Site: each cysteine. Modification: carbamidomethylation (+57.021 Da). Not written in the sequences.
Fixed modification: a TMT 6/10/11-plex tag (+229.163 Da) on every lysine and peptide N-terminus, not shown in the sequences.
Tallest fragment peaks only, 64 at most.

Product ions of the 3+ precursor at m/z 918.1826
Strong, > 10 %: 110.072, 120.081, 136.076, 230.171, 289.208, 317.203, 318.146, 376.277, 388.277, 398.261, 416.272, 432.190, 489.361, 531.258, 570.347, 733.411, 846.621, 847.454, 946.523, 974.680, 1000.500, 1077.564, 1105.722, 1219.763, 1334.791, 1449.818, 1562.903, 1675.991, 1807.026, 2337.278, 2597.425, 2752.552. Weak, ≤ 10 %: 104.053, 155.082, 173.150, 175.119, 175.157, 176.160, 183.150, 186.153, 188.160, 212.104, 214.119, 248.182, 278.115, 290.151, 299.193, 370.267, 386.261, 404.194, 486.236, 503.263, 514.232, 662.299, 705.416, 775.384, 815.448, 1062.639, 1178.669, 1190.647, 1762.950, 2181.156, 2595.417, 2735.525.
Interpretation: SVPGYNVMILDDNMQKLK
Confidence: 99%
Monoisotopic mass: 2751.5272 Da
Precursor error: -0.4 ppm
Intensity explained: 81%
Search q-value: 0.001
Source protein: Acyl-CoA synthetase short-chain family member 3, mitochondrial (ACSS3, Q9H6R3)
Protein positions: 478-495
Organism: Homo sapiens
Observed mass: 2751.526 Da
Stretches of unproven order: P3-G4
Assignments:
ion	m/z
Imm-M	104.05
Imm-Y	136.08
internal PG	155.08
internal NV	214.12
cleaved tag	230.17
internal YN	278.12
a1+	289.21
b1+	317.20
internal PGY	318.15
y1+	376.28
a2+	388.28
b2-H2O+	398.26
b2+	416.27
internal PGYN	432.19
y2+	489.36
internal PGYNV	531.26
b4+	570.35
internal PGYNVM	662.30
a5+	705.42
b5+	733.41
y3+	846.62
b6+	847.45
b7+	946.52
y4+	974.68
b8+	1077.56
y5+	1105.72
b9+	1190.65
y6+	1219.76
y7+	1334.79
y8+	1449.82
y9+	1562.90
y10+	1675.99
y11+	1807.03
y16+	2337.28
precursor+	2752.55

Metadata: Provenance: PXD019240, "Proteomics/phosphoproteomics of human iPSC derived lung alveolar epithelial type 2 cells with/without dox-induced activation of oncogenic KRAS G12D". The sample analysed here came from Homo sapiens. Experimental condition: strain: iPSC line with NKX2-1 GFP and SFTPC tdTomato reporters; material: iPSC-derived alveolar epithelial type 2 cells; genotype: doxycycline-inducible KRAS G12D in AAVS1; extract: whole proteome; tmt mix: doxycycline vs vehicle. Proteins were cut into peptides with trypsin. The data come from Q Exactive HF-X. Note that fragments of known charge are reported as if singly charged.